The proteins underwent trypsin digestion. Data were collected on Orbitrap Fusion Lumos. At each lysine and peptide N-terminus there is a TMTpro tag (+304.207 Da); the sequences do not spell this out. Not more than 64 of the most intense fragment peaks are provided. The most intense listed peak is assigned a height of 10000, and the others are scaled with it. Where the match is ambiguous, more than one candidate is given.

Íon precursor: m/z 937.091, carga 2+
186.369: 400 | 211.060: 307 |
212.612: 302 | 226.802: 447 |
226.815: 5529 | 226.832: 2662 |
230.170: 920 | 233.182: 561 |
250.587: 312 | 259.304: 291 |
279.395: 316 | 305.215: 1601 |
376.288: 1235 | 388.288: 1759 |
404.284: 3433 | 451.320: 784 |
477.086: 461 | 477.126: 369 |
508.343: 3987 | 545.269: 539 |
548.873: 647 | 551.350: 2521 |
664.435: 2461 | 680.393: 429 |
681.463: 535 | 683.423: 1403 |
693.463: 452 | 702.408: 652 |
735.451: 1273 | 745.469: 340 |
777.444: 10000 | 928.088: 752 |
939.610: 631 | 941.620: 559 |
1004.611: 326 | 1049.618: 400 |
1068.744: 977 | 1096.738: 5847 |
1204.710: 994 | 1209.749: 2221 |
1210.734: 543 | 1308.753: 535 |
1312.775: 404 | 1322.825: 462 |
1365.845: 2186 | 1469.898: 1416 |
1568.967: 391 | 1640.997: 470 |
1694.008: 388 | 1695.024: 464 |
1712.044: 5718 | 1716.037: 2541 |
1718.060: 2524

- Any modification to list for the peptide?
  Yes. Present: deamidation on N7.

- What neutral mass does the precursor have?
  The value is 1872.167 Da, the product of (m/z − 1.00728) and 2.

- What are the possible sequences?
  VFIKPGN[Deamidated]GK, high

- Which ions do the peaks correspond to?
  305.215 whole tag
376.288 a1
404.284 b1
451.320 y1
508.343 y2
548.873 b4 2+
551.350 b2
664.435 b3
680.393 y4
683.423 b7 2+
693.463 int(FIK)
702.408 int(KPGN[Deamidated])
735.451 y8 2+
777.444 y5
928.088 p-H2O 2+
1068.744 a4
1096.738 b4
1209.749 y6
1322.825 y7
1365.845 b7
1469.898 y8

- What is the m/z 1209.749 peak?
  The peak at m/z 1209.749 is assigned to y6, which represents the last 6 residues (KPGNGK), charge 1+.

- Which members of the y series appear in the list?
  y1, y2, y4, y5, y6, y7 and y8.

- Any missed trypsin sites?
  No, none.

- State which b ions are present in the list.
  b1, b2, b3, b4 and b7.